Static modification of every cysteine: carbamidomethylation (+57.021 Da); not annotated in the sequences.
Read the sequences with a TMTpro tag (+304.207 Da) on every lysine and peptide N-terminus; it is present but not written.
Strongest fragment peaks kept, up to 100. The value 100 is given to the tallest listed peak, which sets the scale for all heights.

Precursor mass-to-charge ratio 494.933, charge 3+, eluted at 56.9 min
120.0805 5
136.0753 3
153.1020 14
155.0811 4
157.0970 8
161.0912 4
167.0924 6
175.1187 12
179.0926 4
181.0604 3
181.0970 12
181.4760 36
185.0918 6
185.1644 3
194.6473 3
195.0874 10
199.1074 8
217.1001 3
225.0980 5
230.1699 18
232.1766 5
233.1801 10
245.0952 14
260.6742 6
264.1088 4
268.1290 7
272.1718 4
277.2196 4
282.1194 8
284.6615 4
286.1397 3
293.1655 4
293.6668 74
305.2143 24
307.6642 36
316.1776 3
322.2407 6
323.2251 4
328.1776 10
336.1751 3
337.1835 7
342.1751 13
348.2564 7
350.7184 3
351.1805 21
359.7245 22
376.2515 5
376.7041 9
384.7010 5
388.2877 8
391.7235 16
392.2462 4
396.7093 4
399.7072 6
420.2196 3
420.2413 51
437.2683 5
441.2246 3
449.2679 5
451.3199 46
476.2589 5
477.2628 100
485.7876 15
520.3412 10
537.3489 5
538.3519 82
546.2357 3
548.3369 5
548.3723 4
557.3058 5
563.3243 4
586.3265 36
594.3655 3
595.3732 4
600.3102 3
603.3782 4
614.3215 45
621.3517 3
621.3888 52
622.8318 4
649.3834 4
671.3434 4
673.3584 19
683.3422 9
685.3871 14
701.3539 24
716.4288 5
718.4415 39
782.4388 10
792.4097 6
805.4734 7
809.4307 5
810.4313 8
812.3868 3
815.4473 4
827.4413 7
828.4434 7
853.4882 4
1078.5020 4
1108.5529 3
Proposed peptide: DGHSPM[Oxidation]SK
Probability correct: 0.99
Mods: oxidation on M6 | Molecular formula: C50[13C]14H105N13[15N]4O20S | Share of listed intensity explained: 62% | Bonds covered: 7 of 7 | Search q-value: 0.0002 | Residues the ladder does not order: none
Peak labels: y1 +K (451.32); y2 +S (538.35); y3 +M[Oxidation] (685.39); y4 +P (782.44); y4²⁺ (391.72); b1 +D (420.24); b2 +G (477.26); b3 +H (614.32); b3²⁺ (307.66); b4 +S (701.35); b4²⁺ (351.18); b5²⁺ +P (399.71); y2-H2O (520.34); y2-H2O²⁺ (260.67); y3-CH4SO (621.39); y4-CH4SO (718.44); y4-CH4SO²⁺ (359.72); y5-CH4SO (805.47); b4-H2O (683.34); b4-H2O²⁺ (342.18); a1 (392.25); a2 (449.27); a3 (586.33); a4 (673.36); internal SP-CO (157.10); internal GH-CO (167.09); internal SP (185.09); internal GH (195.09); internal PM[Oxidation]-CO (217.10); internal HS (225.10); internal PM[Oxidation] (245.10); internal GHS-H2O (264.11); internal GHS (282.12); intact tag (305.21)

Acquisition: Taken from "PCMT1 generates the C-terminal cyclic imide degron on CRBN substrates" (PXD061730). Organisms in this study: Homo sapiens and Mus musculus. The sample: run type: fraction series; material: hippocampus; tmt channels: wild type and Crbn knockout mice (4 each); fraction: 4. Protein cleavage by trypsin. Instrument: Orbitrap Eclipse (fragmentation by HCD).